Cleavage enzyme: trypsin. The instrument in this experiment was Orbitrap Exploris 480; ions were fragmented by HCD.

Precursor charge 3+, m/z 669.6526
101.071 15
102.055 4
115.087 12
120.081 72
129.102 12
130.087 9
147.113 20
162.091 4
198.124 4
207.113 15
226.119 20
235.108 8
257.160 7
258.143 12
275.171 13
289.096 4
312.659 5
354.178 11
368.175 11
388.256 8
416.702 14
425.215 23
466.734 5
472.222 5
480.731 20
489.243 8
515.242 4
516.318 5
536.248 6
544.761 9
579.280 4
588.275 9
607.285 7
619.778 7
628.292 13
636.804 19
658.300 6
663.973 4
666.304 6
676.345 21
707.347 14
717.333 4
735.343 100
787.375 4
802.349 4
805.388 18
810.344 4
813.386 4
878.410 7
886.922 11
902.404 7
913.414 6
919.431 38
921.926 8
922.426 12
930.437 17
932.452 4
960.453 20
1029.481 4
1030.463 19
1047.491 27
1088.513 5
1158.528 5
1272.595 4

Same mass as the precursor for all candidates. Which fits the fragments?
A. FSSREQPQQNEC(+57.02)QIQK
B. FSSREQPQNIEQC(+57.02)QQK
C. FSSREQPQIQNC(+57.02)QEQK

The answer is A. The b and y ions that match come to 24 for A, 15 for B and 15 for C.

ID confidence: 99%
Annotated peaks: 101.071 immonium Q; 102.055 immonium E; 120.081 immonium F; 129.102 y1-H2O; 130.087 y1-NH3; 147.113 y1; 198.124 int(QP-CO); 207.113 a2; 226.119 int(QP); 235.108 b2; 257.160 y2-H2O; 258.143 y2-NH3; 275.171 y2; 289.096 int(C(+57.02)Q); 354.178 int(QPQ); 368.175 b6++; 388.256 y3; 416.702 b7++; 472.222 b8-NH3++; 480.731 b8++; 515.242 y8-H2O++; 516.318 y4; 536.248 b9-NH3++; 544.761 b9++; 588.275 y9++; 607.285 b5; 628.292 y10-NH3++; 636.804 y10++; 663.973 p-NH3+++; 666.304 b11++; 676.345 y5; 707.347 a6; 717.333 b6-H2O; 735.343 b6; 787.375 y6-H2O; 805.388 y6; 810.344 b13++; 878.410 y14-NH3++; 886.922 y14++; 902.404 y7-NH3; 919.431 y7; 930.437 y15++; 960.453 b8; 1029.481 y8-H2O; 1030.463 y8-NH3; 1047.491 y8; 1088.513 b9; 1158.528 y9-NH3; 1272.595 y10